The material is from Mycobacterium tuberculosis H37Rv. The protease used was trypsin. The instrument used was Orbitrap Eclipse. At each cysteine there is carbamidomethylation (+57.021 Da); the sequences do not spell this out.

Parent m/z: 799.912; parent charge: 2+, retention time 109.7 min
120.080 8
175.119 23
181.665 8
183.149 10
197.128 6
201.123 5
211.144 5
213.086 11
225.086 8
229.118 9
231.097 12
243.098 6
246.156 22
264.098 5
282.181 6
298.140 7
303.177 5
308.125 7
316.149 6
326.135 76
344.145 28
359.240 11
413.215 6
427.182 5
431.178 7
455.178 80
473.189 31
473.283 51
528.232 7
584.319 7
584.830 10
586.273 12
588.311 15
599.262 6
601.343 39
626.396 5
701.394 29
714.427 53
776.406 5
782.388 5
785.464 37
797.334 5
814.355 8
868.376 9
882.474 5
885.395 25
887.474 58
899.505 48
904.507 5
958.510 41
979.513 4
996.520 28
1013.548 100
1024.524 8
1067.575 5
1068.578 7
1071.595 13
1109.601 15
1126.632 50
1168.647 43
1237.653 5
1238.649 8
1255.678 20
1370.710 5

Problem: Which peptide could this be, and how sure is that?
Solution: IDDSPLAWLDAVQR
Est. probability: 99%

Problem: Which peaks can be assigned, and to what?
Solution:
- y1, 175.119
- a2, 201.123
- b2, 229.118
- int. PLA, 282.181
- y2, 303.177
- a3, 316.149
- b3-H2O, 326.135
- b3, 344.145
- b4, 431.178
- y4, 473.283
- b5, 528.232
- y10 2+, 584.830
- y5, 588.311
- y6, 701.394
- y7, 887.474
- y8, 958.510
- y9, 1071.595
- y10, 1168.647
- y11-NH3, 1238.649
- y11, 1255.678
- y12, 1370.710

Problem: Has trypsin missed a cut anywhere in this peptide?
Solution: Missed cleavages: none.

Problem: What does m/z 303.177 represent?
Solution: Ion y2 is the peak at m/z 303.177: the last 2 residues (QR), charge 1+.